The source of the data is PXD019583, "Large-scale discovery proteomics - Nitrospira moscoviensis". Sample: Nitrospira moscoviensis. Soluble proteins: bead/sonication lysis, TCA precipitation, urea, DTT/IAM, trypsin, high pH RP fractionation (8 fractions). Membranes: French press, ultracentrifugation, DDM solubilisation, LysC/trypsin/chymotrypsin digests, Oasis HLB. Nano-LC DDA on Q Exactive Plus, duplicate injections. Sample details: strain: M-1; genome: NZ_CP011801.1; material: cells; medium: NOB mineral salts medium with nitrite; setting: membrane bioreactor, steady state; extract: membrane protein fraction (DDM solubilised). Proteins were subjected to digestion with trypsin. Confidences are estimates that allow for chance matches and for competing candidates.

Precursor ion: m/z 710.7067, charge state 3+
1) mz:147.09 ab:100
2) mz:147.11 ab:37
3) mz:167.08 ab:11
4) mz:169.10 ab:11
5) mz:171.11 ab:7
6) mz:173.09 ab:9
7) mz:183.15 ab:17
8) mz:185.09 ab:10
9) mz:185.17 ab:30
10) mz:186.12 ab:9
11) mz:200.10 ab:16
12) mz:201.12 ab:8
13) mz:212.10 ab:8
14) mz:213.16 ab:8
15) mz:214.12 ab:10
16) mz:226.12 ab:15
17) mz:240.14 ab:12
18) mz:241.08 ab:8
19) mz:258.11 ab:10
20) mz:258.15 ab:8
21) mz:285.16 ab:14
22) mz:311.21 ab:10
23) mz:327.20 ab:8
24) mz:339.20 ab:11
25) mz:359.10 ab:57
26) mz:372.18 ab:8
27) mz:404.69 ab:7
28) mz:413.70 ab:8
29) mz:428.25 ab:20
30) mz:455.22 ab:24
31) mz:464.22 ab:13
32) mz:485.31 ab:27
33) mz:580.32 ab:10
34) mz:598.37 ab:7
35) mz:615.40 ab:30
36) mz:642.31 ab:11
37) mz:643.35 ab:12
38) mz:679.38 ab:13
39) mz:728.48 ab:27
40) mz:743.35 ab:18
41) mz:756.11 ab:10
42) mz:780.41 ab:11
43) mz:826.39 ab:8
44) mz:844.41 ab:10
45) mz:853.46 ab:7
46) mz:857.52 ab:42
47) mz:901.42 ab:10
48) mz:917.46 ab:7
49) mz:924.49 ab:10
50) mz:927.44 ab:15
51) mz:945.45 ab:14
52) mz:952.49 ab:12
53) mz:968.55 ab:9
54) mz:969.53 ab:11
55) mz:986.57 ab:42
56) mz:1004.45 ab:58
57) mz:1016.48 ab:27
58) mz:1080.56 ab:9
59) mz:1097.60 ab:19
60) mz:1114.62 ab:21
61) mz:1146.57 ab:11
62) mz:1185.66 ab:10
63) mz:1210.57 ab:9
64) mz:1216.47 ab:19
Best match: [Gln->pyro-Glu]-QRLM[Oxidation]GGTTTAQEEIARLQK, 99%
Mods: cyclisation to pyroglutamate on the N-terminus and oxidation on M4
Formula: C88H152N28O31S
Theoretical neutral mass: 2129.0899 Da
Mass error: +3.9 ppm
Explained intensity: 38%
Bond coverage: 10 of 18
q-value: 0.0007
Protein: OmpA-like domain-containing protein (NITMOv2_2507, A0A0K2GD97)
Species: Nitrospira moscoviensis
Fragment annotation: 147.11: y1+, 258.15: y2-NH3+, 372.18: b7++, 413.70: b8-H2O++, 464.22: b9-H2O++, 598.37: y5-NH3+, 615.40: y5+, 642.31: b6+, 728.48: y6+, 743.35: b7+, 826.39: b8-H2O+, 844.41: b8+, 857.52: y7+, 927.44: b9-H2O+, 945.45: b9+, 952.49: b10-CH4SO+, 968.55: y8-H2O+, 969.53: y8-NH3+, 986.57: y8+, 1016.48: b10+, 1097.60: y9-NH3+, 1114.62: y9+, 1185.66: y10+